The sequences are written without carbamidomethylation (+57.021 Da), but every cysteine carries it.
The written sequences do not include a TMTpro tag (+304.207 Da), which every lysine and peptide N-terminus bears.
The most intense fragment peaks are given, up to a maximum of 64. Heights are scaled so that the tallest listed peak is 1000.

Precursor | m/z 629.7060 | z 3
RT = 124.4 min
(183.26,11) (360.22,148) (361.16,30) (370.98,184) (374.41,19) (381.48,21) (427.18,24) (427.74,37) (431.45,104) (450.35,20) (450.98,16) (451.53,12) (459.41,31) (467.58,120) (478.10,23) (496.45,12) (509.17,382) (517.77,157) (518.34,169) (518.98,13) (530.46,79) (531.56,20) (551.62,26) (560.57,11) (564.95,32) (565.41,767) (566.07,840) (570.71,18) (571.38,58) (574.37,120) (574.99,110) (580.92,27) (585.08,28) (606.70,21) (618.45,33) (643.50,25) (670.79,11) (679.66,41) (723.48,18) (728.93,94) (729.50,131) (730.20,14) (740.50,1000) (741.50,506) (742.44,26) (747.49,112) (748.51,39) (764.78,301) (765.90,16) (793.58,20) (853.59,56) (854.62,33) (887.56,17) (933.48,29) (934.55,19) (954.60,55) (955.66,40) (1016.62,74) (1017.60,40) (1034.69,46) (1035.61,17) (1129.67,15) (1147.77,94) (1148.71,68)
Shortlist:
  VTEIWTLPLVAGQR, confident, 99%
Modifications: only the fixed ones | Formula: C81[13C]7H144N20[15N]2O23 | Bond coverage: 8 of 13 | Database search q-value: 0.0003 | Observed mass: 1886.096 Da
Identified fragments:
360.22,y3
431.45,y4
530.46,y5
643.50,y6
740.50,y7
370.98,y7++
853.59,y8
954.60,y9
478.10,y9++
747.49,b4
933.48,b5
467.58,b5++
1034.69,b6
517.77,b6++
1147.77,b7
574.37,b7++
679.66,b9++
728.93,b10++
764.78,b11++
618.45,y11-H2O++
1016.62,b6-H2O
565.41,b7-H2O++
361.16,y3 iso1
531.56,y5 iso1
741.50,y7 iso1
748.51,b4 iso1
854.62,y8 iso1
934.55,b5 iso1
955.66,y9 iso1
1017.60,b6-H2O iso1
1035.61,b6 iso1
1148.71,b7 iso1

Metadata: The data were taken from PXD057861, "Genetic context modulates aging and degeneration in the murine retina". Sample: Mus musculus. The sample: material: retina; mixed conditions: nine mouse strains at 4, 12 and 18 months, both sexes, plus pooled carrier channel. Cleaved with trypsin. How were the spectra acquired? On Orbitrap Eclipse, using CID. Fragments were measured at unit resolution, so match them within 0.5 m/z.